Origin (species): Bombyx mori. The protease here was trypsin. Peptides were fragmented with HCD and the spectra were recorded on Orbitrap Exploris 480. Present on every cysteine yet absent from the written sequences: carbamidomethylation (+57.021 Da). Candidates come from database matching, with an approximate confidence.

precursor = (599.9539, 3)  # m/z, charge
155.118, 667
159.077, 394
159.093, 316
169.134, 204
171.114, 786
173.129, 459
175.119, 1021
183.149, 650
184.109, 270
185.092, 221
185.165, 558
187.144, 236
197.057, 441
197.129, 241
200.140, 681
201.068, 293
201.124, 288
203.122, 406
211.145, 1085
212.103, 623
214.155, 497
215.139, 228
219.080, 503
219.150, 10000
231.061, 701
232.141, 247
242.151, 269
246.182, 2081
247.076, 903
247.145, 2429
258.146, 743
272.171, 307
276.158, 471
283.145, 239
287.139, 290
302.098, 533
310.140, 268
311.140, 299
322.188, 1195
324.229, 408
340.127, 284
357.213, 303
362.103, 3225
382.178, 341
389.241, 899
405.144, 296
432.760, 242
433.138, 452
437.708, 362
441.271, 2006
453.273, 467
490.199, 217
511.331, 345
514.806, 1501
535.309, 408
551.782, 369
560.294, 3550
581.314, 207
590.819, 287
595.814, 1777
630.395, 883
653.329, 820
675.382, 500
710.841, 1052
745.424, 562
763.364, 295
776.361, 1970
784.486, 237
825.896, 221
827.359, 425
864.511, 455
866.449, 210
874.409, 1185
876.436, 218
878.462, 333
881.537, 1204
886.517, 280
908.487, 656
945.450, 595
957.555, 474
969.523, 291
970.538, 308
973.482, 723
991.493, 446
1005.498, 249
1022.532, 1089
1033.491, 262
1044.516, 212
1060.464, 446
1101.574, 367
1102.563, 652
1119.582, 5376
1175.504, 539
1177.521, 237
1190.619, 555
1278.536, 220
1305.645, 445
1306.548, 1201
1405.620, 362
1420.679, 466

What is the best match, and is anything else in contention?
FVMDDAPNYDRVEVK [near certain, 99%]

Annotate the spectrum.
246.182  y2
630.395  y5
745.424  y6
908.487  y7
1022.532  y8
1119.582  y9
560.294  y9++
1190.619  y10
595.814  y10++
1305.645  y11
653.329  y11++
1420.679  y12
710.841  y12++
776.361  y13++
825.896  y14++
247.145  b2
357.213  y3-H2O
1005.498  y8-NH3
1101.574  y9-H2O
1102.563  y9-NH3
551.782  y9-NH3++
1306.548  b11-H2O
1405.620  b12-H2O
219.150  a2
184.109  internal PN-CO
212.103  internal PN
219.080  internal MD-CO
231.061  internal DD
247.076  internal MD
302.098  internal DDA
362.103  internal MDD
433.138  internal MDDA
490.199  internal PNYD

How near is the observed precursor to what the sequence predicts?
Against the calculated m/z of 599.9541, the error is -0.3 ppm.

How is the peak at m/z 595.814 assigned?
m/z 595.814 is identified as y10++, representing the last 10 residues (APNYDRVEVK), charge 2+.

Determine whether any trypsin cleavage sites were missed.
1, after R11.

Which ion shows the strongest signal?
m/z 219.150 is labelled a2, which refers to the first 2 residues (FV), charge 1+, minus CO.